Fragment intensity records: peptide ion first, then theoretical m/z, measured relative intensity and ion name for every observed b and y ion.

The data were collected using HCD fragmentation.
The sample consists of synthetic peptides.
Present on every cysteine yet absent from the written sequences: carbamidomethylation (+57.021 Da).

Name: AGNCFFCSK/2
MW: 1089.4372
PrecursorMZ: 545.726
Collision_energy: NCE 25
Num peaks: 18
129.066 17 b2
147.113 12 y1
234.145 31 y2
243.109 22 b3
394.175 56 y3
403.139 16 b4
424.675 24 y6(2+)
481.697 48 y7(2+)
510.207 22 y8(2+)
541.244 91 y4
550.208 7 b5
688.312 100 y5
697.276 5 b6
848.343 81 y6
857.307 2 b7
944.339 2 b8
962.386 18 y7
1019.407 15 y8

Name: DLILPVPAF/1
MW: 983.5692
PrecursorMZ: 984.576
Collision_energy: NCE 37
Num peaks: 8
166.086 5 y1
229.118 100 b2
237.123 21 y2
334.176 90 y3
342.202 44 b3
433.245 2 y4
455.286 2 b4
552.339 3 b5

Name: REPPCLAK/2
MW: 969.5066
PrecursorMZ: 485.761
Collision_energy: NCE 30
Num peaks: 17
147.113 70 y1
218.150 65 y2
240.632 8 b4(2+)
286.151 33 b2
320.647 36 b5(2+)
331.234 17 y3
377.189 7 b6(2+)
383.204 15 b3
412.708 3 b7(2+)
480.257 6 b4
491.265 3 y4
588.317 8 y5
640.287 100 b5
685.370 32 y6
753.371 74 b6
814.413 2 y7
824.408 75 b7

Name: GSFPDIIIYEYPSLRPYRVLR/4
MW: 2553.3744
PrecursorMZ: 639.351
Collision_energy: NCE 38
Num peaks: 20
145.061 4 b2
175.119 19 y1
419.591 6 y10(3+)
473.945 16 y11(3+)
516.960 4 y12(3+)
571.314 32 y13(3+)
609.009 30 y14(3+)
628.883 29 y10(2+)
646.703 8 y15(3+)
684.398 4 y16(3+)
710.415 42 y11(2+)
722.741 4 y17(3+)
774.936 36 y12(2+)
803.489 4 y6
856.468 100 y13(2+)
913.010 67 y14(2+)
959.590 7 y7
969.552 33 y15(2+)
1026.094 7 y16(2+)
1083.607 13 y17(2+)

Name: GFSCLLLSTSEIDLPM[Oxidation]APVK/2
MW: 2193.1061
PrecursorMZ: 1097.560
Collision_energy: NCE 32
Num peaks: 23
147.113 5 y1
205.097 7 b2
246.181 1 y2
292.129 7 b3
343.234 33 y3
414.271 18 y4
452.160 5 b4
561.307 3 y5
565.244 16 b5
658.359 100 y6
678.328 16 b6
702.358 1 y13(2+)
771.443 28 y7
791.412 7 b7
878.444 3 b8
886.470 16 y8
999.554 10 y9
1128.597 7 y10
1215.629 14 y11
1316.677 14 y12
1403.709 33 y13
1516.793 15 y14
1629.877 5 y15

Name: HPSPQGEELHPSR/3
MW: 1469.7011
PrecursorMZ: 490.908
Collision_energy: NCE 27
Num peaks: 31
175.119 5 y1
235.119 59 b2
248.635 20 y4(2+)
262.151 3 y2
274.135 5 b5(2+)
305.177 13 y5(2+)
322.151 5 b3
359.204 100 y3
367.167 3 b7(2+)
369.698 7 y6(2+)
431.688 5 b8(2+)
434.220 1 y7(2+)
462.730 4 y8(2+)
488.230 3 b9(2+)
496.263 41 y4
526.760 5 y9(2+)
547.262 5 b5
556.760 19 b10(2+)
575.286 97 y10(2+)
604.284 5 b6
609.347 12 y5
618.802 56 y11(2+)
667.328 77 y12(2+)
733.326 9 b7
738.389 9 y6
862.369 22 b8
867.432 3 y7
924.453 17 y8
975.453 26 b9
1052.512 4 y9
1149.565 4 y10

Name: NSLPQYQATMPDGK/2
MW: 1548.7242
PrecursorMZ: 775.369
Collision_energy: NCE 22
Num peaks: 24
147.113 1 y1
202.082 11 b2
204.134 3 y2
315.166 35 b3
319.161 1 y3
412.219 1 b4
416.214 29 y4
540.278 1 b5
547.254 6 y5
618.290 100 y11(2+)
648.302 5 y6
674.832 23 y12(2+)
703.341 3 b6
718.348 2 y13(2+)
719.339 5 y7
831.400 3 b7
847.398 5 y8
902.437 1 b8
1003.484 2 b9
1010.461 6 y9
1134.525 7 b10
1138.520 2 y10
1235.573 78 y11
1348.657 2 y12

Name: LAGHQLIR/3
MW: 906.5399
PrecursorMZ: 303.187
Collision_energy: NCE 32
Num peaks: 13
175.119 57 y1
185.128 1 b2
242.150 4 b3
288.203 14 y2
333.706 33 y5(2+)
362.217 13 y6(2+)
379.209 3 b4
397.735 5 y7(2+)
401.287 39 y3
507.267 3 b5
529.346 100 y4
666.405 8 y5
723.426 6 y6

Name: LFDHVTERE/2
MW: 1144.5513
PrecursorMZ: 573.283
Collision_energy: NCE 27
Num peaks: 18
148.060 13 y1
261.160 16 b2
304.162 13 y2
376.187 13 b3
385.693 70 y6(2+)
433.204 9 y3
443.207 100 y7(2+)
499.756 25 b8(2+)
513.246 30 b4
516.741 80 y8(2+)
534.252 83 y4
612.314 32 b5
633.320 71 y5
713.362 4 b6
770.379 42 y6
842.404 5 b7
885.406 88 y7
1032.474 13 y8

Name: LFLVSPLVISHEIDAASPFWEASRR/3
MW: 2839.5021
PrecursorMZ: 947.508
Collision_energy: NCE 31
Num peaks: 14
175.119 18 y1
261.160 100 b2
374.244 50 b3
568.286 7 y9(2+)
639.323 11 y11(2+)
886.429 12 y15(2+)
929.945 26 y16(2+)
986.487 27 y17(2+)
1092.563 14 y19(2+)
1141.090 84 y20(2+)
1184.606 98 y21(2+)
1234.140 48 y22(2+)
1277.639 15 y11
1290.682 31 y23(2+)

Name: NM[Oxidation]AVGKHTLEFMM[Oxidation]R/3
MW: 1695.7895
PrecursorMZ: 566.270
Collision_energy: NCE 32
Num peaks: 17
175.119 52 y1
262.086 85 b2
322.154 11 y2
333.123 39 b3
453.195 19 y3
540.752 30 y8(2+)
549.274 16 b10(2+)
600.263 41 y4
604.799 15 y9(2+)
633.310 38 y10(2+)
682.844 71 y11(2+)
688.328 13 b12(2+)
718.363 100 y12(2+)
729.306 64 y5
842.390 37 y6
943.438 40 y7
1080.496 20 y8

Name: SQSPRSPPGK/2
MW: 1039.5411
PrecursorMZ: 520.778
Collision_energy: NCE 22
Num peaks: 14
147.113 26 y1
216.098 85 b2
301.187 20 y3
303.130 32 b3
369.716 15 y7(2+)
398.240 20 y4
413.233 42 y8(2+)
477.262 16 y9(2+)
485.272 17 y5
643.316 31 b6
738.426 62 y7
740.369 15 b7
825.458 100 y8
894.443 40 b9

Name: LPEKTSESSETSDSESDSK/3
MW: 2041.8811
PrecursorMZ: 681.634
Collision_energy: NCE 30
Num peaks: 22
147.113 6 y1
211.144 13 b2
234.145 32 y2
436.204 14 y4
436.722 8 b8(2+)
478.196 29 y9(2+)
480.238 9 b9(2+)
544.759 47 b10(2+)
565.246 13 y5
595.283 36 b11(2+)
652.278 46 y6
767.305 60 y7
785.404 11 b7
804.350 10 b15(2+)
854.337 100 y8
905.379 20 b17(2+)
916.879 28 y17(2+)
955.385 89 y9
959.468 20 b9
965.406 61 y18(2+)
1084.428 17 y10
1088.511 21 b10

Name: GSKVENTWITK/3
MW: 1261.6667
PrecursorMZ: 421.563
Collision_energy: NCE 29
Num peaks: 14
145.061 12 b2
147.113 70 y1
248.160 100 y2
273.156 9 b3
274.166 3 y4(2+)
308.158 2 b6(2+)
324.689 3 y5(2+)
361.245 89 y3
372.224 23 b4
501.267 20 b5
547.324 50 y4
615.310 15 b6
648.372 12 y5
716.357 12 b7